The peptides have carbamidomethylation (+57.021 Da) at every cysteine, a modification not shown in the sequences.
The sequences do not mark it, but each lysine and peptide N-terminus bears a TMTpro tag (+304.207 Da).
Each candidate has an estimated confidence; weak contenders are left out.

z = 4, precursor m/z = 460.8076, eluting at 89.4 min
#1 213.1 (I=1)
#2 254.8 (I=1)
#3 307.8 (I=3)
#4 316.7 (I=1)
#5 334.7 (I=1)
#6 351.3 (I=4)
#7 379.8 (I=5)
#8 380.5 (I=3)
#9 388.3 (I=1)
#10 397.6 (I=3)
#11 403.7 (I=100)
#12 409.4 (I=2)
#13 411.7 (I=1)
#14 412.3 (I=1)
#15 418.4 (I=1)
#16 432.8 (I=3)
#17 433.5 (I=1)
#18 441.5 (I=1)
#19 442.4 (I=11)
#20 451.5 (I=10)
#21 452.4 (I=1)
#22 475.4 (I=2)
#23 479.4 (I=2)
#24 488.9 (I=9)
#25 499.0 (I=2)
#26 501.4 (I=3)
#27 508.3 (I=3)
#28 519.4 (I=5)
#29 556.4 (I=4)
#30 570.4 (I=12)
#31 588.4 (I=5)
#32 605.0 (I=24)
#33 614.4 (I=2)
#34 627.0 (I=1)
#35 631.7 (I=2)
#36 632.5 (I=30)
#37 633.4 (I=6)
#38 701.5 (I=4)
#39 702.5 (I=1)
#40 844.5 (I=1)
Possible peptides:
- ITIPDIKK [99%]
Calculated mass: 1839.2015 Da
Intensity explained: 72%
Order not shown by the fragments: I1-T2
Labelled peaks:
#1 213.1 (I=1) "n/a"
#2 254.8 (I=1) "n/a"
#3 307.8 (I=3) "n/a"
#4 316.7 (I=1) "n/a"
#5 334.7 (I=1) "n/a"
#6 351.3 (I=4) "n/a"
#7 379.8 (I=5) "n/a"
#8 380.5 (I=3) "n/a"
#9 388.3 (I=1) "n/a"
#10 397.6 (I=3) "n/a"
#11 403.7 (I=100) "y5+++"
#12 409.4 (I=2) "n/a"
#13 411.7 (I=1) "n/a"
#14 412.3 (I=1) "n/a"
#15 418.4 (I=1) "n/a"
#16 432.8 (I=3) "n/a"
#17 433.5 (I=1) "n/a"
#18 441.5 (I=1) "n/a"
#19 442.4 (I=11) "y2++"
#20 451.5 (I=10) "y1"
#21 452.4 (I=1) "y1 13C"
#22 475.4 (I=2) "n/a"
#23 479.4 (I=2) "b6++"
#24 488.9 (I=9) "n/a"
#25 499.0 (I=2) "y3++"
#26 501.4 (I=3) "b2-H2O"
#27 508.3 (I=3) "n/a"
#28 519.4 (I=5) "b2"
#29 556.4 (I=4) "y4++"
#30 570.4 (I=12) "n/a"
#31 588.4 (I=5) "n/a"
#32 605.0 (I=24) "y5++"
#33 614.4 (I=2) "n/a"
#34 627.0 (I=1) "n/a"
#35 631.7 (I=2) "n/a"
#36 632.5 (I=30) "b3"
#37 633.4 (I=6) "b3 13C"
#38 701.5 (I=4) "n/a"
#39 702.5 (I=1) "n/a"
#40 844.5 (I=1) "n/a"

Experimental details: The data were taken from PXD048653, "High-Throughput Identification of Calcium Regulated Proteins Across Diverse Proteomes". In terms of species, the sample is from Homo sapiens. Sample details: strain: HEK293T; material: cell lysate, soluble fraction after heating; treatment: thermal gradient 42-62 °C (PISA); fraction: 3. The enzyme used for digestion was trypsin. Recorded with CID fragmentation (instrument: Orbitrap Eclipse). Low-resolution MS/MS; allow 0.5 m/z on fragment masses.